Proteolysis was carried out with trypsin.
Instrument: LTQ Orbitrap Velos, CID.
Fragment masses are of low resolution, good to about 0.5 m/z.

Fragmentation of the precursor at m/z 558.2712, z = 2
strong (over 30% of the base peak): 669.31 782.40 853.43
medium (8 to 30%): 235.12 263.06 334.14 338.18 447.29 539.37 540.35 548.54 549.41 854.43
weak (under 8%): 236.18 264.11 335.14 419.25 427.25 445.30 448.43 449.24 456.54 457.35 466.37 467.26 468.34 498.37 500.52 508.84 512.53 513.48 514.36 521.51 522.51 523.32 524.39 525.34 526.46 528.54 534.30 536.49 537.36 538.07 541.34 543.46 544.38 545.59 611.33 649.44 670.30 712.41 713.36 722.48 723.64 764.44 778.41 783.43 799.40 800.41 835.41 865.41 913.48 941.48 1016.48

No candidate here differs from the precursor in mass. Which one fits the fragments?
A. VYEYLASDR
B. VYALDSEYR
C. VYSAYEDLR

Answer: B (VYALDSEYR).

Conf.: 99%
Ion assignments:
y7: 853.43
y5: 669.31
y6: 782.40
a2: 235.12
b2: 263.06
b3: 334.14
y7 13C: 854.43
y2: 338.18
b4: 447.29
y8^2: 508.84
a4: 419.25
y6 13C: 783.43
y3: 467.26
y8: 1016.48
y5 13C: 670.30
b7: 778.41
a8: 913.48
y7-H2O: 835.41
y7^2: 427.25
b4 13C: 448.43
y3 13C: 468.34